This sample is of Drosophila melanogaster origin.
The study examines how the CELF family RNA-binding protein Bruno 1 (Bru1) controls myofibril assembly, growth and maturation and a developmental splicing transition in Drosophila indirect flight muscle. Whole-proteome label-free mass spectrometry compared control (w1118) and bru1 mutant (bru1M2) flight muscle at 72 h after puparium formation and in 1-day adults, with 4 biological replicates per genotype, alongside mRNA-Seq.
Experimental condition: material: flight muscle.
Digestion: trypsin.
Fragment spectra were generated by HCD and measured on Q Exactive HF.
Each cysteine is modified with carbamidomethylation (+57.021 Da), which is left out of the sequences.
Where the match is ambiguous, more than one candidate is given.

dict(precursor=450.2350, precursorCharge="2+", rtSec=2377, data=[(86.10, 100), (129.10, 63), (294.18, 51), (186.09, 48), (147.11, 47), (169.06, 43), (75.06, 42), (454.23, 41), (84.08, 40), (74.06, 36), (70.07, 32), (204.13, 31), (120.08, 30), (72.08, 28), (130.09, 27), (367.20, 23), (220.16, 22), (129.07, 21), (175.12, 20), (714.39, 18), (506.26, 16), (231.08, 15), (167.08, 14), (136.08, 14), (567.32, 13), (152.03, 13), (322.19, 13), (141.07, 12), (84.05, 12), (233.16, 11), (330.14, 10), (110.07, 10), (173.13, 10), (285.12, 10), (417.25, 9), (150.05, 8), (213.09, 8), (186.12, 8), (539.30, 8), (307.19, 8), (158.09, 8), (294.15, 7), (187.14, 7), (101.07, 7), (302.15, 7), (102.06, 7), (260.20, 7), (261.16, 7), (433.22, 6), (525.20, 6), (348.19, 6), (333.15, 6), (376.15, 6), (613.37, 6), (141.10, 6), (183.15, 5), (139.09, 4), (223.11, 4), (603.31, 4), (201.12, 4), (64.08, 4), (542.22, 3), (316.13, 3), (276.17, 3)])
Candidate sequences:
#1 GQFISYGK, 99%
Formula: C42H62N10O12 | Share of listed intensity explained: 55% | Backbone bonds with an ion: 6 of 7 | Protein match: Kazachoc, isoform G (kcc, A0A0B4LGD3) | Residues: 349-356 | Measured neutral mass: 898.455 Da | Order not shown by the fragments: G1-Q2
Peak annotations:
imm. L/I: 86.10
y1-H2O: 129.10
b2: 186.09
y1: 147.11
b2-NH3: 169.06
y4: 454.23
imm. K-NH3: 84.08
y2: 204.13
imm. F: 120.08
y1-NH3: 130.09
y3: 367.20
y6: 714.39
imm. Y: 136.08
y5: 567.32
imm. Q-NH3: 84.05
int. FI-CO: 233.16
int. IS-CO: 173.13
y2-H2O: 186.12
a2: 158.09
imm. Q: 101.07
int. FI: 261.16
int. FIS: 348.19
b3: 333.15
int. IS: 201.12
b3-NH3: 316.13